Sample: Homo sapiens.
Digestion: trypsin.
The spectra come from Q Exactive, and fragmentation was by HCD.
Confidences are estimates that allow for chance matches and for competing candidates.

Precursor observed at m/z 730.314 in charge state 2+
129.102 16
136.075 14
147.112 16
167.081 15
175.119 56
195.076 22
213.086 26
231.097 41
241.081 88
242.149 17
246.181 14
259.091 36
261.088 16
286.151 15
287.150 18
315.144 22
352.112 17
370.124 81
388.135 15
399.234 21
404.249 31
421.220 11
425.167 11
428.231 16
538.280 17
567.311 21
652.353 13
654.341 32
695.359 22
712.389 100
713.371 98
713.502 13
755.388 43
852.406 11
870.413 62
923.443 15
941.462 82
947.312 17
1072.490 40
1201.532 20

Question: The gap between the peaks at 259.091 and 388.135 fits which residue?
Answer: gap=129.044; residue=glutamate (E); residue mass=129.043

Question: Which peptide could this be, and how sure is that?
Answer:
  EEEMADTSYGTVK: 99%

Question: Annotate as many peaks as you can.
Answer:
| m/z | ion |
|---|---|
| 147.112 | y1 |
| 246.181 | y2 |
| 404.249 | y4 |
| 567.311 | y5 |
| 654.341 | y6 |
| 755.388 | y7 |
| 870.413 | y8 |
| 941.462 | y9 |
| 1072.490 | y10 |
| 1201.532 | y11 |
| 259.091 | b2 |
| 388.135 | b3 |
| 129.102 | y1-H2O |
| 852.406 | y8-H2O |
| 923.443 | y9-H2O |
| 241.081 | b2-H2O |
| 370.124 | b3-H2O |
| 231.097 | a2 |
| 261.088 | int. EM |
| 136.075 | imm. Y |

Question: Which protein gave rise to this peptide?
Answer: Sodium/bile acid cotransporter 4 (SLC10A4, Q96EP9), residues 411 to 423.

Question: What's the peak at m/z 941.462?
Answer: Assignment for m/z 941.462: y9, i.e. the last 9 residues (ADTSYGTVK), charge 1+.

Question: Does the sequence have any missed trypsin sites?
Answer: There are none.